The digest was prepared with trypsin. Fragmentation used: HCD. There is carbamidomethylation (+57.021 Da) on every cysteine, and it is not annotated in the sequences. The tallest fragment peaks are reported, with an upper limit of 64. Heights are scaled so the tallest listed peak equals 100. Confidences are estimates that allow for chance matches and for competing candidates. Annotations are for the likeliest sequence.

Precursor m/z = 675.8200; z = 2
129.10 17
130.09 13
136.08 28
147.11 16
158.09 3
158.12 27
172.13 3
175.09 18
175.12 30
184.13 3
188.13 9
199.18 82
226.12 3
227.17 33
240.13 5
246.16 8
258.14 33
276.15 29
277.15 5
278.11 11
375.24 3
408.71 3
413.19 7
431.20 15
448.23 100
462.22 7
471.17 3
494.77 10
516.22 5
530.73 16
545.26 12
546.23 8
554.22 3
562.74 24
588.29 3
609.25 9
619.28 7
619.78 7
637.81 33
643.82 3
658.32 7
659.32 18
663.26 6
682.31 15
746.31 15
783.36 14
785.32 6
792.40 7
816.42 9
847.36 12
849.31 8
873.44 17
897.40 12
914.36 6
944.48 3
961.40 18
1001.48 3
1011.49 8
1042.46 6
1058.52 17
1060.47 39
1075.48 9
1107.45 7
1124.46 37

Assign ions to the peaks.
147.11  y1
276.15  y2
462.22  y4
609.25  y5
746.31  y6
847.36  y7
961.40  y8
1124.46  y9
562.74  y9 2+
619.28  y10 2+
227.17  b2
1075.48  b9
129.10  y1-H2O
130.09  y1-NH3
258.14  y2-H2O
545.26  y5-CH4SO
682.31  y6-CH4SO
783.36  y7-CH4SO
897.40  y8-CH4SO
1060.47  y9-CH4SO
1107.45  y9-NH3
530.73  y9-CH4SO 2+
554.22  y9-NH3 2+
1011.49  b9-CH4SO
199.18  a2
643.82  prec-CH4SO 2+
471.17  HM(ox)AD internal
516.22  YNTH internal
136.08  imm. Y
619.78  y10 2+ M+1

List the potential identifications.
* LIYNTHM(ox)ADEK	0.99

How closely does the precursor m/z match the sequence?
Theory gives m/z 675.8216; the error is then -2.3 ppm.

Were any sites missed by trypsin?
Zero.

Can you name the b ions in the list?
b2 and b9.

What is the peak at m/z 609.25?
m/z 609.25 is due to y5, that is, the last 5 residues (MADEK), charge 1+.